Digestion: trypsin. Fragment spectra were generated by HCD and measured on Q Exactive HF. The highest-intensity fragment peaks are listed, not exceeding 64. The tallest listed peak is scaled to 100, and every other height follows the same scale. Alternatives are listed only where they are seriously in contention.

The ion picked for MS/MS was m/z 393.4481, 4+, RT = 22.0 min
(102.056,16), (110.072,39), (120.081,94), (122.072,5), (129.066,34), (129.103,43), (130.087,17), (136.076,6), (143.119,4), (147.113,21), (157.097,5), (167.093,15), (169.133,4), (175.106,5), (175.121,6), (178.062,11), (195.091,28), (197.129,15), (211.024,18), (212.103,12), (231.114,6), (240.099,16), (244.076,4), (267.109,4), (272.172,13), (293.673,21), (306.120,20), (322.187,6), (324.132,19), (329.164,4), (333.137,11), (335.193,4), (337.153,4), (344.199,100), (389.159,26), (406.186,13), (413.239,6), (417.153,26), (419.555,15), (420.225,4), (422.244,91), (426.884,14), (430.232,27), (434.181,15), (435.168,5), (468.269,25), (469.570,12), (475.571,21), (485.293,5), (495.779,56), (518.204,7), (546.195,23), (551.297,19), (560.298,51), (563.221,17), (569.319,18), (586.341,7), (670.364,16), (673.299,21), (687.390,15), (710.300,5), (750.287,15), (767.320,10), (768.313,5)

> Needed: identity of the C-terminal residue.
Arginine, R.

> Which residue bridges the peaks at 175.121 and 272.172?
The residue matching the gap of 97.051 is proline (P), residue mass 97.053.

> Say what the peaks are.
y(6)^2+: 344.199
imm F: 120.081
y(8)^2+: 422.244
y(9)^2+: 495.779
y(10)^2+: 560.298
internal GV-CO: 129.103
imm H: 110.072
y(4)-NH3: 468.269
y(5)^2+: 293.673
internal GHE-H2O: 306.120
internal GHE: 324.132
y(10)-H2O^2+: 551.297
y(5)-NH3: 569.319
b(5)-H2O: 563.221
y(6)-NH3: 670.364
a(1): 102.056
b(2)-H2O: 240.099
b(4)-H2O: 434.181
y(11)^3+: 419.555
y(6): 687.390
y(2): 272.172
y(5): 586.341
y(8)-H2O^2+: 413.239
y(1): 175.121
internal GV: 157.097
y(4): 485.293
internal HE: 267.109
y(6)-H2O^2+: 335.193

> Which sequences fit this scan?
EQGHEFGVTTGRPR 99%

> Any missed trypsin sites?
No missed cleavages.